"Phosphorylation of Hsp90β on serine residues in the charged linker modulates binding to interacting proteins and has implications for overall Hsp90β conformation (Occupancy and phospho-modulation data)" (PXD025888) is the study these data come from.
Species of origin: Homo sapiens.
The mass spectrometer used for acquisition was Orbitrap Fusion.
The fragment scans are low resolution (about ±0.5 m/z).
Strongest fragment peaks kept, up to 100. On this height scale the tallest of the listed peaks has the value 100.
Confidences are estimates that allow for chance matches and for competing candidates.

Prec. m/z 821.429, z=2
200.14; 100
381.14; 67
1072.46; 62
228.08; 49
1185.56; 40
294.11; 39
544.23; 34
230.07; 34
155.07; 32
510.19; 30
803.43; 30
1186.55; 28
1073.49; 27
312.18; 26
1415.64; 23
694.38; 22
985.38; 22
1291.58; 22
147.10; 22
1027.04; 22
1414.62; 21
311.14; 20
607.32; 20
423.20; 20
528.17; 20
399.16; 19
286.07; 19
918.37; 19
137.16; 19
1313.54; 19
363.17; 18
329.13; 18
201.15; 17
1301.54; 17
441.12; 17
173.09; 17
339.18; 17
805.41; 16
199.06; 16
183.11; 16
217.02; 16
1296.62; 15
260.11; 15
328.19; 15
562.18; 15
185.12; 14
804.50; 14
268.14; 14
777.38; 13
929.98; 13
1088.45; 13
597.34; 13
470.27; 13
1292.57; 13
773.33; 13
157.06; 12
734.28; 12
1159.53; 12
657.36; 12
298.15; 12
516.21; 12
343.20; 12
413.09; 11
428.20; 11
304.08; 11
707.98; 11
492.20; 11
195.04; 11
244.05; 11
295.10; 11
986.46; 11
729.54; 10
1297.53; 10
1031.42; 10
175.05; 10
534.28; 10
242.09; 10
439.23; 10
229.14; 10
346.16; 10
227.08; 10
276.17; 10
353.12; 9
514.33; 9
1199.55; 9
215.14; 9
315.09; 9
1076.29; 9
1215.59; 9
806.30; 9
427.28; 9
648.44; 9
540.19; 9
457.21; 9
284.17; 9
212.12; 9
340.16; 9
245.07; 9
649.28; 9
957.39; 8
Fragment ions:
- y1 +K(+8), 155.07
- y2 +L, 268.14
- y3 +A, 339.18
- y4 +M, 470.27
- y5 +H, 607.32
- y6 +S, 694.38
- y8 +YQ, 985.38
- y9 +S, 1072.46
- y10 +L, 1185.56
- y11 +Q, 1313.54
- y12 +T, 1414.62
- y12 2+, 707.98
- b2 +NI, 228.08
- b3 +T, 329.13
- b4 +Q, 457.21
- y11-NH3, 1296.62
- b3-H2O, 311.14
- b3-NH3, 312.18
- b4-H2O, 439.23
- a2, 200.14
- b6 or y11 2+, 657.36
- y8 13C, 986.46
- y9 13C, 1073.49
- y10 13C, 1186.55
- y11-NH3 13C, 1297.53
- y12 13C, 1415.64
Proposed peptides:
  NITQLSYQSHMALK(+8), probability 99%
Chemical formula: C65[13C]6H116N18[15N]2O22S; Calculated monoisotopic mass: 1640.8436 Da; Share of listed intensity explained: 37%; Backbone bonds with an ion: 11 of 13; Protein match: Type II inositol 1,4,5-trisphosphate 5-phosphatase (INPP5B, P32019); Location: 612-625; Species: Homo sapiens; Precursor neutral mass: 1640.843 Da